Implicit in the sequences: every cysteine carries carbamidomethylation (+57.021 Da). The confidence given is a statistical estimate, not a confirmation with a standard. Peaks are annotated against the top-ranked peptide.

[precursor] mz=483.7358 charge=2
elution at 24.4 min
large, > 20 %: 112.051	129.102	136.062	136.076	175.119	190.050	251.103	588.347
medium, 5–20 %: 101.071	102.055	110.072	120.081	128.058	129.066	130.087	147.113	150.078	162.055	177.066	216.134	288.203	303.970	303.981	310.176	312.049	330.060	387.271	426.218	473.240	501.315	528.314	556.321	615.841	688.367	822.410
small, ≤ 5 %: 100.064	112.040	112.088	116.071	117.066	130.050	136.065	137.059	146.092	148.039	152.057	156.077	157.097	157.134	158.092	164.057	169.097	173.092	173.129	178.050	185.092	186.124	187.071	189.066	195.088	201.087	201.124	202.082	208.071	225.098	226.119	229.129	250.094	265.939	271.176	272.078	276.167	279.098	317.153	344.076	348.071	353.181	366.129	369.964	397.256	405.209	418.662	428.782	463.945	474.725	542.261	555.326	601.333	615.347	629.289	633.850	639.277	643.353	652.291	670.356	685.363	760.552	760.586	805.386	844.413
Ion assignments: 129.10 = y1-18, 130.09 = y1-17, 136.08 = imm(Y), 147.11 = y1, 251.10 = a2, 279.10 = b2, 310.18 = y2, 366.13 = b3, 426.22 = y6^2+, 473.24 = y3, 474.73 = precursor-18^2+, 601.33 = y4, 639.28 = b5-18, 670.36 = y5-18, 688.37 = y5
ID: DYSKYYK
Estimated confidence: fairly confident, 90%
Modifications: none
Backbone bonds with an ion: 6 of 6
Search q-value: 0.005
Precursor neutral mass: 965.457 Da

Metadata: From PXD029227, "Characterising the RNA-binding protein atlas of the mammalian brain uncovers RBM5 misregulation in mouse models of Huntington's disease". In terms of species, the sample is from Mus musculus. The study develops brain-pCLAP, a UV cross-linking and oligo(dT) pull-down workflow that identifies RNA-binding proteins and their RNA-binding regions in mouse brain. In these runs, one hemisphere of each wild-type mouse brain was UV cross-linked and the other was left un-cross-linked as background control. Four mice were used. Conditions of this sample: material: brain hemisphere dissociated cells; genotype: wild type (R6/2 littermate); treatment: not cross-linked; extract: oligo(dT) pull-down of RNA-bound peptides; method: Q Exactive HF, C18 nanoLC, DDA. Protein digestion was performed with trypsin. Fragmentation used: HCD.